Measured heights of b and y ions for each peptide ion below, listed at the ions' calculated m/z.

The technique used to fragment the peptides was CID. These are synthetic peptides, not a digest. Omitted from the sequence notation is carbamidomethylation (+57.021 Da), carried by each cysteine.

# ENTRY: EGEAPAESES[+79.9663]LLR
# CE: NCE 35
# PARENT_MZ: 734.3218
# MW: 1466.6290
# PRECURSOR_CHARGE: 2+
> 541.250  100.0 [y9 2+]
> 1081.493  98.0 [y9]
> 641.290  51.0 [y11 2+]
> 492.724  42.0 [y8 2+]
> 784.360  37.0 [y6]
> 576.768  24.0 [y10 2+]
> 913.403  23.0 [y7]
> 684.284  21.0 [b7]
> 568.285  17.0 [y4]
> 387.151  13.0 [b4]
> 984.440  13.0 [y8]
> 1152.530  12.0 [y10]
> 288.203  11.0 [y2]
> 316.114  9.0 [b3]
> 669.800  9.0 [y12 2+]
> 697.328  8.0 [y5]
> 401.287  7.0 [y3]
> 555.241  7.0 [b6]
> 484.204  6.0 [b5]
> 900.358  6.0 [b9]
> 1293.525  6.0 [b12]
> 457.205  5.0 [y7 2+]
> 771.316  5.0 [b8]
> 1180.441  2.0 [b11]
> 1067.356  1.0 [b10]
$$$$

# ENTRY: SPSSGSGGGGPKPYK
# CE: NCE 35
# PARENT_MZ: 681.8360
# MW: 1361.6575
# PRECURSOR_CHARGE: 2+
> 407.229  100.0 [y3]
> 589.794  91.3 [y13 2+]
> 956.443  87.0 [b12]
> 638.320  72.5 [y14 2+]
> 860.462  53.6 [y9]
> 1004.516  53.6 [y11]
> 1091.548  42.0 [y12]
> 947.495  39.1 [y10]
> 546.278  36.2 [y12 2+]
> 1178.580  33.3 [y13]
> 803.441  29.0 [y8]
> 1216.559  20.3 [b14]
> 746.420  17.4 [y7]
> 503.210  14.5 [b6]
> 617.253  14.5 [b8]
> 632.377  11.6 [y5]
> 310.176  10.1 [y2]
> 731.295  7.2 [b10]
> 272.124  5.8 [b3]
> 608.783  5.8 [b14 2+]
> 689.398  5.8 [y6]
> 359.156  4.3 [b4]
> 416.178  4.3 [b5]
> 474.251  2.9 [y10 2+]
> 535.324  2.9 [y4]
> 560.231  2.9 [b7]
> 674.274  2.9 [b9]
> 1053.496  2.9 [b13]
$$$$

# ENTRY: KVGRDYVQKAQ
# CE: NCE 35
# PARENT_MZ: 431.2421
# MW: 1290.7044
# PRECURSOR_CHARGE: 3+
> 532.778  100.0 [y9 2+]
> 582.312  100.0 [y10 2+]
> 573.336  25.0 [y5]
> 474.267  20.0 [y4]
> 409.730  15.0 [b7 2+]
> 537.806  10.0 [b9 2+]
> 736.399  10.0 [y6]
> 147.076  5.0 [y1]
> 278.664  5.0 [b5 2+]
> 556.320  5.0 [b5]
$$$$

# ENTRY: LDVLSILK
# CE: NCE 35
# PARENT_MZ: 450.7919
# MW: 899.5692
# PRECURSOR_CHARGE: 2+
> 672.465  100.0 [y6]
> 336.736  69.4 [y6 2+]
> 573.397  46.9 [y5]
> 229.118  44.9 [b2]
> 441.271  44.9 [b4]
> 460.313  32.6 [y4]
> 328.187  22.4 [b3]
> 787.492  20.4 [y7]
> 373.281  10.2 [y3]
> 394.250  6.1 [y7 2+]
> 147.113  4.1 [y1]
> 754.471  4.1 [b7]
> 260.197  2.0 [y2]
> 528.303  2.0 [b5]
$$$$

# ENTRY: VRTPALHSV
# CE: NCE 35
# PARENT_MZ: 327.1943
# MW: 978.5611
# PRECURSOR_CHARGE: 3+
> 312.179  100.0 [y6 2+]
> 455.261  55.0 [y4]
> 263.161  34.0 [b5 2+]
> 227.642  31.0 [b4 2+]
> 440.754  27.0 [y8 2+]
> 526.298  13.0 [y5]
> 357.224  12.0 [b3]
> 205.118  9.0 [y2]
> 256.177  6.0 [b2]
> 431.748  6.0 [b8 2+]
> 362.703  5.0 [y7 2+]
> 342.177  4.0 [y3]
> 388.232  4.0 [b7 2+]
> 525.314  3.0 [b5]
> 179.116  2.0 [b3 2+]
> 319.703  1.0 [b6 2+]
> 623.351  1.0 [y6]
$$$$

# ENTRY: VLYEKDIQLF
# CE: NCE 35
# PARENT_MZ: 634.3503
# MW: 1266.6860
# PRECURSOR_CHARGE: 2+
> 551.811  100.0 [b9 2+]
> 989.530  66.0 [b8]
> 1055.541  49.0 [y8]
> 495.269  29.0 [b8 2+]
> 279.170  23.0 [y2]
> 528.274  23.0 [y8 2+]
> 861.472  22.0 [b7]
> 505.266  16.0 [b4]
> 1102.614  15.0 [b9]
> 213.160  13.0 [b2]
> 892.477  12.0 [y7]
> 763.435  9.0 [y6]
> 407.229  8.0 [y3]
> 376.223  6.0 [b3]
> 584.816  4.0 [y9 2+]
> 520.313  3.0 [y4]
> 748.388  3.0 [b6]
$$$$

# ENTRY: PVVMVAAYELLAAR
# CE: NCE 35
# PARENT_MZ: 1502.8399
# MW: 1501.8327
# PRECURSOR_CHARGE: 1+
> 1073.570  100.0 [b10]
> 960.486  98.0 [b9]
> 543.361  59.0 [y5]
> 831.443  53.0 [b8]
> 668.380  47.0 [b7]
> 597.343  40.0 [b6]
> 977.541  29.0 [y9]
> 1186.654  29.0 [b11]
> 526.306  27.0 [b5]
> 906.504  27.0 [y8]
> 1207.650  21.0 [y11]
> 1076.610  19.0 [y10]
> 1257.691  19.0 [b12]
> 835.467  11.0 [y7]
> 1306.719  11.0 [y12]
> 1405.787  11.0 [y13]
> 427.237  10.0 [b4]
> 1328.728  8.0 [b13]
> 672.404  7.0 [y6]
> 430.277  1.0 [y4]
$$$$